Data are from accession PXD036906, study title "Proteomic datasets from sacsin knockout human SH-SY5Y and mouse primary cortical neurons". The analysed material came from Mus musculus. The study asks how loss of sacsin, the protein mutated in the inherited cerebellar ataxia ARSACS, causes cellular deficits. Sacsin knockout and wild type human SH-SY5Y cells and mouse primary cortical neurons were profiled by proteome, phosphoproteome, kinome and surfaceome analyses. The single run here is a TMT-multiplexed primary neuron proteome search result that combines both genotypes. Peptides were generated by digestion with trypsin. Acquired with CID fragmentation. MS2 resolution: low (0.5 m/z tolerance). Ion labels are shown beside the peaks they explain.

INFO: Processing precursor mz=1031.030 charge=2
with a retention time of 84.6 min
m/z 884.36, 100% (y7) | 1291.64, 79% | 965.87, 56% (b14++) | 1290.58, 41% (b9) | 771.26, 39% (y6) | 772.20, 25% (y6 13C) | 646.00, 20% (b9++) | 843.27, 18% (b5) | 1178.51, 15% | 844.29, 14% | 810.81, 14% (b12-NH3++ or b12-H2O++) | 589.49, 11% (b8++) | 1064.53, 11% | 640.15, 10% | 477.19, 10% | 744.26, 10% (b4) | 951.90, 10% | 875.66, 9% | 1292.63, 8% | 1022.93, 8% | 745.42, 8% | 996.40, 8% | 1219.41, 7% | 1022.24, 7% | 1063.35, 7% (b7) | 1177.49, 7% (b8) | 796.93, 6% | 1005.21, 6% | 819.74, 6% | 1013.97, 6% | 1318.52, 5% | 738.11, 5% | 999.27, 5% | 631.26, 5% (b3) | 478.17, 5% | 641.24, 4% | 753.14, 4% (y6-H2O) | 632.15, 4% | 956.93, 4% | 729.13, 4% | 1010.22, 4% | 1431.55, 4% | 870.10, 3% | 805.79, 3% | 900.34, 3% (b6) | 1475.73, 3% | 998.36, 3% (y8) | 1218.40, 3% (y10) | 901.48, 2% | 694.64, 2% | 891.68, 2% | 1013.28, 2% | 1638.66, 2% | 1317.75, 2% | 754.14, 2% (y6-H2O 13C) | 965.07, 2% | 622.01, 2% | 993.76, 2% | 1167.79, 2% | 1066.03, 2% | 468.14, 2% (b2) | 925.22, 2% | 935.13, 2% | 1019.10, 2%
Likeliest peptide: [TMT6plex]-THYIVGYNLPSYEYL
Confidence in the match: 99%
Next best: none found
PTMs: a TMT 6/10/11-plex tag on the N-terminus | Monoisotopic mass: 2060.0458 Da | Intensity explained: 54% | Bond coverage: 9 of 14 | Protein's organism: Mus musculus | Cleavage: one end was not made by the enzyme | Residues the ladder does not order: T1-H2, P10-Y14